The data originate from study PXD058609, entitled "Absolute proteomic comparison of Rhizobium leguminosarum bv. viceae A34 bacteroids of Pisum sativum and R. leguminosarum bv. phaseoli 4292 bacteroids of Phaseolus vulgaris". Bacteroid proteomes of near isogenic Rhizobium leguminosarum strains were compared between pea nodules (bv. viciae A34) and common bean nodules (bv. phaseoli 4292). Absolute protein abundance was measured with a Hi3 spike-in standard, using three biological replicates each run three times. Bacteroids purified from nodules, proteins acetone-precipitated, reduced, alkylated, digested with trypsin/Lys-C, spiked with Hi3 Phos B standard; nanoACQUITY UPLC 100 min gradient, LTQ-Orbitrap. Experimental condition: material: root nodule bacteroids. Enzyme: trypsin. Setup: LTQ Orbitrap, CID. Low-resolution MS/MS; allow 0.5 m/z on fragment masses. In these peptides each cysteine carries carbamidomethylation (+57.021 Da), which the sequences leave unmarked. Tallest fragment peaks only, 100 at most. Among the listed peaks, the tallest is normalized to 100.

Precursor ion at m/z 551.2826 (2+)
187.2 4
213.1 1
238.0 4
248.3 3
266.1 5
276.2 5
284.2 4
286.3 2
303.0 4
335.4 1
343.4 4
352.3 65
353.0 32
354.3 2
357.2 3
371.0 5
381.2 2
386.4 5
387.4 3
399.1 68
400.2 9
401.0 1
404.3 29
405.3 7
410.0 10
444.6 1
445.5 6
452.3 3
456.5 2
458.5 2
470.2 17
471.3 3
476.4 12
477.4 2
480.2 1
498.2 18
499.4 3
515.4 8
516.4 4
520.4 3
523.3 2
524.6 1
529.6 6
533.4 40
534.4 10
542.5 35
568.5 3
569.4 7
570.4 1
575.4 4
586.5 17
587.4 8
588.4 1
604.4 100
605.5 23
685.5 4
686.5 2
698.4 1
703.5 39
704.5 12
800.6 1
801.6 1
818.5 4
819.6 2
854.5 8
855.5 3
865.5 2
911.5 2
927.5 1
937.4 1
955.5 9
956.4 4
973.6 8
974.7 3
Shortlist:
1. [Gln->pyro-Glu]-QTADVAERTK	confident
Modified residues: cyclisation to pyroglutamate on the N-terminus; Elemental formula: C45H76N14O18; Theoretical neutral mass: 1100.5462 Da; Explained intensity: 79%; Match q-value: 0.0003; Protein: DppA protein (dppA, Q9AE45); Position in protein: 471-480; Neutral mass: 1100.551 Da
Assignments: 248.3 -> y2, 266.1 -> b3-H2O, 284.2 -> b3, 352.3 -> y6 2+, 381.2 -> b4-H2O, 386.4 -> y3-H2O, 399.1 -> b4, 400.2 -> b4 13C, 404.3 -> y3, 405.3 -> y3 13C, 410.0 -> y7 2+, 445.5 -> y8 2+, 498.2 -> b5, 499.4 -> b5 13C, 515.4 -> y4-H2O, 533.4 -> y4, 534.4 -> y4 13C, 542.5 -> parent-H2O 2+, 569.4 -> b6, 570.4 -> b6 13C, 586.5 -> y5-H2O, 604.4 -> y5, 605.5 -> y5 13C, 685.5 -> y6-H2O, 698.4 -> b7, 703.5 -> y6, 704.5 -> y6 13C, 818.5 -> y7, 819.6 -> y7 13C, 854.5 -> b8, 855.5 -> b8 13C, 955.5 -> b9, 956.4 -> b9 13C, 973.6 -> y9-NH3, 974.7 -> y9-NH3 13C